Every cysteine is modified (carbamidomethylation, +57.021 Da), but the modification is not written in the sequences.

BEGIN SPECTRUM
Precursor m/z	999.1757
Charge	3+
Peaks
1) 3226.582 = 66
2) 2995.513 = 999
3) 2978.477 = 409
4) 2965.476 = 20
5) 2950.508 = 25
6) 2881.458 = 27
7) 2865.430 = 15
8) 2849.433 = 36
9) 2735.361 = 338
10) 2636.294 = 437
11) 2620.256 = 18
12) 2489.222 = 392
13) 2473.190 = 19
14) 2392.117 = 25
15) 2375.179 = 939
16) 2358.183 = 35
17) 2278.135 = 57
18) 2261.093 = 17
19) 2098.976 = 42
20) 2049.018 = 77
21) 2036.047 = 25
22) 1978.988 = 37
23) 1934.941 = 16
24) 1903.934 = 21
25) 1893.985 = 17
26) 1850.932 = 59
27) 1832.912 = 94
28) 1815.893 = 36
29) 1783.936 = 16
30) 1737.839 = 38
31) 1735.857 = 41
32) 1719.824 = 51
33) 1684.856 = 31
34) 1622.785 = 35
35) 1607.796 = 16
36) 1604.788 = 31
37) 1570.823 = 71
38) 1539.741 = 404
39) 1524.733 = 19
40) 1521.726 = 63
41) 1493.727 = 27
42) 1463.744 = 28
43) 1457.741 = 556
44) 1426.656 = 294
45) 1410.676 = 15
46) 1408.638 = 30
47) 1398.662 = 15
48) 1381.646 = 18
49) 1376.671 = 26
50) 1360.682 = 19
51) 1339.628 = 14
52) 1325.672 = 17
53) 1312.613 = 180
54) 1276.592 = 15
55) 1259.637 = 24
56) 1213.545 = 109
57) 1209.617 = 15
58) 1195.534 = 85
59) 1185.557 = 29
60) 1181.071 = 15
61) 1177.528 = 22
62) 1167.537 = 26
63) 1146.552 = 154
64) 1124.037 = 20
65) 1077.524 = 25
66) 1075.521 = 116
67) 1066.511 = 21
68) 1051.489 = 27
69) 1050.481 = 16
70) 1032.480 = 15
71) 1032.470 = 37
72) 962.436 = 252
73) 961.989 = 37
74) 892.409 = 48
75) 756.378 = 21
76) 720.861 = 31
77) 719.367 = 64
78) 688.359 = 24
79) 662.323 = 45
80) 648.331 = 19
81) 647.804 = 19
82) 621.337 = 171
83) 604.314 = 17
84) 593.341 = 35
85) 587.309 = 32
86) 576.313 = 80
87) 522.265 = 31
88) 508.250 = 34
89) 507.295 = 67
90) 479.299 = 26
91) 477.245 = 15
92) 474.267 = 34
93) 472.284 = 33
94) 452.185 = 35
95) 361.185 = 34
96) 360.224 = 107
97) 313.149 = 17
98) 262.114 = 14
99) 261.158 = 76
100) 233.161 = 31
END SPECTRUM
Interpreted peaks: y5 (648.331), y6 (719.367), y11 (1325.672), y13 (1622.785), y14 (1735.857), y17 (2049.018), y18²⁺ (1075.521), y19 (2278.135), y20 (2375.179), y21 (2489.222), y22 (2636.294), y23 (2735.361), b2 (261.158), b3 (360.224), b4 (507.295), b5 (621.337), b23²⁺ (1376.671), b24 (2849.433), y9-NH3²⁺ (522.265), y13-H2O (1604.788), y19-NH3 (2261.093), y20-NH3 (2358.183), b5-NH3 (604.314), a2 (233.161), a4 (479.299), a5 (593.341), p (2995.513), internal-VFN (361.185), internal-LVFN (474.267)
Best candidate: FLVFNPQTAELLCHHQVEIAQEFPK [confident, 99%]
Mods: only the fixed ones; Calculated monoisotopic mass: 2994.5062 Da; Precursor mass error: -0.3 ppm; Bond coverage: 14 of 24; Protein's organism: Mus musculus

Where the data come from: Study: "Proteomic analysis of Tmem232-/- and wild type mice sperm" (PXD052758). This sample is of Mus musculus origin. Sample conditions: material: sperm from caudal epididymis; time: 8 weeks old; multiplexed genotypes: Tmem232 knockout and wild type. Digestion: trypsin. Recorded on timsTOF Pro. Peaks come from MaxQuant's processed lists, in which most multiply charged fragments are given as 1+.